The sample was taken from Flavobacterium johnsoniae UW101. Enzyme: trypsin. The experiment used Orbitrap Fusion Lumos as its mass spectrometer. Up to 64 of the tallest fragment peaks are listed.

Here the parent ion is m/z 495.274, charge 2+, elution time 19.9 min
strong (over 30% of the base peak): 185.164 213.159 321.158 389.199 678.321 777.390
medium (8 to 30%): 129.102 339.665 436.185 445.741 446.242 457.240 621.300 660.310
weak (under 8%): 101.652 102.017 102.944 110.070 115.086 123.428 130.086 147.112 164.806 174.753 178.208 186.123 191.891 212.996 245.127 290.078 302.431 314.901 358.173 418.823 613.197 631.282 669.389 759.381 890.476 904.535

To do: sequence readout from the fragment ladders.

The 2+ precursor at m/z 495.274 corresponds to a neutral mass of 988.533 Da.

For the y series, read from the C-terminus and start from water plus a proton (19.018):
y1 147.112: +128.094 = K
y(n) 321.158: +174.046 = perhaps S + S
y(n) 436.185: +115.027 = D
y(n) 621.300: +185.115 = a gap that may be G + K (this step gives no order)
y(n) 678.321: +57.021 = G
y(n) 777.390: +99.069 = V
y(n) 890.476: +113.086 = L/I
Whole peptide (MH+) minus the last y ion: 99.06 = V

Series: b; read from: N-terminus; start: a proton (1.007):
b2 213.159: +212.152 = a gap that may be L/I + V (this step gives no order)
b(n) 669.389: +456.230 = an unassigned stretch
From the end of the b ladder to the whole peptide (MH+, less water): 302.14 = an unassigned stretch

Together the steps give VLVG(185.115 Da)D(174.046 Da)K, with each open stretch written as its mass. Each L may be isoleucine.

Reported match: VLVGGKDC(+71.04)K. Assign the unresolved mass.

185.115: GK, 185.116 by calculation
174.046: C(+71.04), 174.046 by calculation
Its calculated mass is 988.538 Da, and the precursor gives 988.533.

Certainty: 90%
Ion assignments:
* 147.112 = y_1
* 321.158 = y_2
* 436.185 = y_3
* 621.300 = y_5
* 678.321 = y_6
* 339.665 = y_6(2+)
* 777.390 = y_7
* 389.199 = y_7(2+)
* 890.476 = y_8
* 445.741 = y_8(2+)
* 213.159 = b_2
* 669.389 = b_7
* 129.102 = y_1-H2O
* 130.086 = y_1-NH3
* 660.310 = y_6-H2O
* 759.381 = y_7-H2O
* 185.164 = a_2
* 186.123 = int(GK)
* 290.078 = int(DC(+71.04))
* 358.173 = int(GGKD)